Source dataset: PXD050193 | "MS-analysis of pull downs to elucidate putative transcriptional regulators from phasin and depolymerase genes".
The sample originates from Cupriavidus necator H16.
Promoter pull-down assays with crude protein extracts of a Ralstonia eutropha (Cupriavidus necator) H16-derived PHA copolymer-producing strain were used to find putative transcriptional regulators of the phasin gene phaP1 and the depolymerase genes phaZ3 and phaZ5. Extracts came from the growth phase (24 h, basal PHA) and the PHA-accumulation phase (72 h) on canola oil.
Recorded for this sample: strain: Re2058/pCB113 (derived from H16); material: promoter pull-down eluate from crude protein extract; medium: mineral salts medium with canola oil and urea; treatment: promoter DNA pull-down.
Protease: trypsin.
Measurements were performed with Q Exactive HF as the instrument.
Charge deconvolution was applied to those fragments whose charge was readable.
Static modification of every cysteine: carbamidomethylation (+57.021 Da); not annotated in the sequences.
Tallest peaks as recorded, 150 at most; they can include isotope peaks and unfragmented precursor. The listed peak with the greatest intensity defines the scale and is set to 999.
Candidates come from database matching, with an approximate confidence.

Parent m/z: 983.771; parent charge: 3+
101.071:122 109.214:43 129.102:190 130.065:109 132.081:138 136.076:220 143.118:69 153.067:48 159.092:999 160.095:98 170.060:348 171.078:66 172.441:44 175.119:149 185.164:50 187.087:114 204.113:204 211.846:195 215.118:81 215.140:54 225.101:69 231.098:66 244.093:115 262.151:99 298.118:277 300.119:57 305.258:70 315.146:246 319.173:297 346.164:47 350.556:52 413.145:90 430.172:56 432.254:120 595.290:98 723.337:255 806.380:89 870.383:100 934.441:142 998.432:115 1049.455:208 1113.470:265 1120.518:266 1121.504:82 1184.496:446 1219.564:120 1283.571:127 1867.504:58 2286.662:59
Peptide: WQDQSGQDKYSTEIVADQM(+15.99)QM(+31.99)LGSR [90%]
Share of listed intensity explained: 62% | Cleavages seen: 13 of 24 | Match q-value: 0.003 | Order not fixed by the main ion series: W1-Q2, Q4-I14
Annotation:
mz,ion
159.092,immonium W
1184.496,y10
319.173,y3
298.118,b2-NH3
1113.470,y9
723.337,y6
315.146,b2
136.076,immonium Y
175.119,y1
934.441,y8-CH4SO
1283.571,y11
101.071,immonium Q
432.254,y4
998.432,y8
244.093,int QD
870.383,y7
262.151,y2
160.095,immonium W+i
595.290,y5
413.145,b3-NH3
806.380,y7-CH4SO
231.098,int TE
430.172,b3